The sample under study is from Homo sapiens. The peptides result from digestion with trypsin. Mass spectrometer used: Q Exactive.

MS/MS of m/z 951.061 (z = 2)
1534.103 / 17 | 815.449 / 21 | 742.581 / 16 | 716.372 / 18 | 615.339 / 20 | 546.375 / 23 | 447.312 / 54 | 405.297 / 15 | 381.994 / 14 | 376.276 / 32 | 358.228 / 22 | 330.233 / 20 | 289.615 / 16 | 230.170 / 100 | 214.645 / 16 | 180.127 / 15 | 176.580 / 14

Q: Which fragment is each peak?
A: 230.170 (intact tag), 330.233 (a1), 358.228 (b1), 376.276 (y1), 447.312 (y2), 546.375 (y3), 615.339 (b4), 716.372 (b5), 815.449 (b6)

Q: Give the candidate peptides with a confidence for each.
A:
1. [+229.1629]-QGAETVQGLLEVAK[+229.1629]	0.99

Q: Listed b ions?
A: b1, b4, b5 and b6.

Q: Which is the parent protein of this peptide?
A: Nucleoside diphosphate phosphatase ENTPD5 (ENTPD5, O75356), residues 99 to 112.